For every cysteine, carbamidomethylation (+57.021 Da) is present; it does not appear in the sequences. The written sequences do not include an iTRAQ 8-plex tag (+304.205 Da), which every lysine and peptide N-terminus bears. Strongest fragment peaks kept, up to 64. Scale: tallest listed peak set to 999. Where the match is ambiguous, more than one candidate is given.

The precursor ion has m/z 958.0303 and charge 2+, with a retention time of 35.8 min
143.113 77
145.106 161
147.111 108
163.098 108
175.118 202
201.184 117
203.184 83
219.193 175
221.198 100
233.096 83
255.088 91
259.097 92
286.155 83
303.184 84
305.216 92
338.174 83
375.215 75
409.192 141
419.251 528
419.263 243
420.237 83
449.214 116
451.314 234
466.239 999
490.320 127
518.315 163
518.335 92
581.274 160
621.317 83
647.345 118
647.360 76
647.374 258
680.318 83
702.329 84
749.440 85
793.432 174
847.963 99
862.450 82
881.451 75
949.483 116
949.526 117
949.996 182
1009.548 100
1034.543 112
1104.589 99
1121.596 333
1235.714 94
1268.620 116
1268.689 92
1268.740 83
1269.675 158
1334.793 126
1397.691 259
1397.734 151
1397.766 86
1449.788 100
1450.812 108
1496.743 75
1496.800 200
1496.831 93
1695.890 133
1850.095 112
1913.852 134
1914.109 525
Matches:
  NVEFSQLIVDYQR - 99%
Elemental formula: C79[13C]7H135N22[15N]O26; Calculated monoisotopic mass: 1914.0154 Da; Matched intensity: 43%; Backbone bonds with an ion: 10 of 12; Precursor neutral mass: 1914.046 Da; Order not fixed by the main ion series: Q6-L7, Y11-Q12
Peaks accounted for: y1 = 175.12; y2-NH3 = 286.16; b1 = 419.25; y3-NH3 = 449.21; y3 = 466.24; a2 = 490.32; b2 = 518.32; y4 = 581.27; b3 = 647.36; y6 = 793.43; b5 = 881.45; prec-NH3++ = 949.48; y8 = 1034.54; b7-H2O = 1104.59; y9 = 1121.60; b8 = 1235.71; y10 = 1268.69; y11 = 1397.69; b10 = 1449.79; y12 = 1496.80

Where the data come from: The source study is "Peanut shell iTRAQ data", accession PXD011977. Sample organism: Arachis hypogaea. Conditions of this sample: run type: fraction series; material: shell; extract: high-pH reversed-phase peptide fraction; itraq channels: mixed treatment conditions. The proteins had been digested by trypsin. Instrument | TripleTOF 5600.